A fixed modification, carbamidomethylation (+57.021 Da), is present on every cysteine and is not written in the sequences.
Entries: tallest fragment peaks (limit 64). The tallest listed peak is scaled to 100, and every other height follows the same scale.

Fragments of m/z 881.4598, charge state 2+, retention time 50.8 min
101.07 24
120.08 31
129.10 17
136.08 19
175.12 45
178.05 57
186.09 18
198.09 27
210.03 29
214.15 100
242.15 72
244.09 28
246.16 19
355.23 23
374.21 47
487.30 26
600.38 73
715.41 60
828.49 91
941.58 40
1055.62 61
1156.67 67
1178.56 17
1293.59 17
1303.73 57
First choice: GSANEFTNILDLIQAR - 0.99
Modifications: none
Molecular formula: C76H124N22O26
Theoretical neutral mass: 1760.9057 Da
Precursor mass error: -0.4 ppm
Intensity explained: 85%
Bonds covered: 11 of 15
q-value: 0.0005
Observed mass: 1760.905 Da
Order not fixed by the main ion series: G1-E5
What each peak is:
175.12 → y1
246.16 → y2
374.21 → y3
487.30 → y4
600.38 → y5
715.41 → y6
828.49 → y7
941.58 → y8
1055.62 → y9
1156.67 → y10
1303.73 → y11
198.09 → b3-H2O
186.09 → int AN
214.15 → int IQ-CO
242.15 → int IQ
244.09 → int NE
355.23 → int LIQ
101.07 → immonium Q
120.08 → immonium F

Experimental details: The material is from Macrostomum lignano. Experimental condition: strain: DV1; material: adhesive footprints. Enzymatic digestion was performed using trypsin. Instrument: Q Exactive; fragmentation: HCD.